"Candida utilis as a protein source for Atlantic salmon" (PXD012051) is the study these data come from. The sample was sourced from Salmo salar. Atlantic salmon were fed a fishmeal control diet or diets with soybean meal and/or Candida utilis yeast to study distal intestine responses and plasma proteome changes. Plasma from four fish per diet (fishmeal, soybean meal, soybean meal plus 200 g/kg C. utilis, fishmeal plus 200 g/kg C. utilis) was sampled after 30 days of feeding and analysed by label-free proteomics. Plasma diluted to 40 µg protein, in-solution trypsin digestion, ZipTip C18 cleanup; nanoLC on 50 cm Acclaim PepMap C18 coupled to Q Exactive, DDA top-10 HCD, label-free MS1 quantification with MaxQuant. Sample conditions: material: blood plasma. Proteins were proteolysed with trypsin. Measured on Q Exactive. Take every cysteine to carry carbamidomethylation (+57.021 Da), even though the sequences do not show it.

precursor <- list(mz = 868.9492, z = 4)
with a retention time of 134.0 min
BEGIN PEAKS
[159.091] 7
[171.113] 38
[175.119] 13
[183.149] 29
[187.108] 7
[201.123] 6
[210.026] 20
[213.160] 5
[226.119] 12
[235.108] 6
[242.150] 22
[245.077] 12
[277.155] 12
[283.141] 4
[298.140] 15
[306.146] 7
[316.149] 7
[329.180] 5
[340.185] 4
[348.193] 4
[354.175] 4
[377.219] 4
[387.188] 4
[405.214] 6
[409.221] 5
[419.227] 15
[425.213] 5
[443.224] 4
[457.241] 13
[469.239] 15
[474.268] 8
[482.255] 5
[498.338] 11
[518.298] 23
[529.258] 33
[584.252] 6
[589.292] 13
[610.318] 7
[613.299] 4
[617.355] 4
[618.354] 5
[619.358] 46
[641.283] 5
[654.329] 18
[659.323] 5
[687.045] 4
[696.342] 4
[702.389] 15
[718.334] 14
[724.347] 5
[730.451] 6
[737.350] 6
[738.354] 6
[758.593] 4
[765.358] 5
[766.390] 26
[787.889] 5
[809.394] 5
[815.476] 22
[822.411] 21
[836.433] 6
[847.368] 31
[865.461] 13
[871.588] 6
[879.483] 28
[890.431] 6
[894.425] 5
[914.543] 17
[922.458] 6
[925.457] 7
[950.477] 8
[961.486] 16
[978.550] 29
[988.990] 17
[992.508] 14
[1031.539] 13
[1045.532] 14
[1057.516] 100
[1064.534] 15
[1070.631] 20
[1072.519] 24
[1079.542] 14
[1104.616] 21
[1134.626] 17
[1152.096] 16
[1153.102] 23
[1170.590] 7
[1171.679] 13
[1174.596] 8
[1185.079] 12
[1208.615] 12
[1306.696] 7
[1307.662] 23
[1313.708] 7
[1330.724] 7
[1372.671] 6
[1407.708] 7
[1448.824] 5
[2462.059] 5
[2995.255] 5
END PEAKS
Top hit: VAAYLVLMKDPQPAELAQLAAALPIEEDQQAK with a calcium ion in place of two protons (+37.947 Da) (unlocalised)
Est. probability: 90%
Observed mass: 3471.768 Da
Interpreted peaks: 171.11 [b2]; 201.12 [y2-NH3]; 242.15 [b3]; 306.15 [AAY internal]; 329.18 [y3-NH3]; 340.19 [PIE internal]; 348.19 [AYL internal]; 377.22 [a4]; 405.21 [b4]; 419.23 [AAYL internal]; 457.24 [y4-NH3]; 469.24 [KDPQ internal]; 474.27 [y4]; 518.30 [b5]; 529.26 [y9(2+)]; 584.25 [PIEED internal]; 589.29 [y5]; 617.36 [b6]; 718.33 [y6]; 730.45 [b7]; 847.37 [y7]; 988.99 [b18(2+)]; 1045.53 [b19(2+)]; 1057.52 [y9]; 1072.52 [y20(2+)]; 1104.62 [b10]; 1152.10 [b22(2+)]; 1170.59 [y10]; 1185.08 [y22(2+)]; 1208.62 [b23(2+)]; 1313.71 [b25(2+)]